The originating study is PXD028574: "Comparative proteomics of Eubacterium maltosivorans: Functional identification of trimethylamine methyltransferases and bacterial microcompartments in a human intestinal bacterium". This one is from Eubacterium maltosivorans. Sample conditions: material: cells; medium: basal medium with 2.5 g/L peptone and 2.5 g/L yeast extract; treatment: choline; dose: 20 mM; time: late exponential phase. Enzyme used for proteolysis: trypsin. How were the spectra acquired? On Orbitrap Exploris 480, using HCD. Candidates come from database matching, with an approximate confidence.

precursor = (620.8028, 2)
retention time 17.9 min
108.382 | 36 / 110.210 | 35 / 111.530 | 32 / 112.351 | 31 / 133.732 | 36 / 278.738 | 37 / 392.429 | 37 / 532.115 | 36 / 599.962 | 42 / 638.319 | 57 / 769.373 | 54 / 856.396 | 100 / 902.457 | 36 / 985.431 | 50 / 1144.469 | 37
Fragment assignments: 638.319 y5 | 769.373 y6 +M | 856.396 y7 +S | 985.431 y8 +E
Likeliest peptide: AALESMAYQTR, fairly high
PTMs: none
Molecular formula: C52H85N15O18S
Cleavages seen: 4 of 10
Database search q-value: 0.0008
Species: Eubacterium maltosivorans
Precursor neutral mass: 1239.591 Da
Order not fixed by the main ion series: A1-L3, A7-R11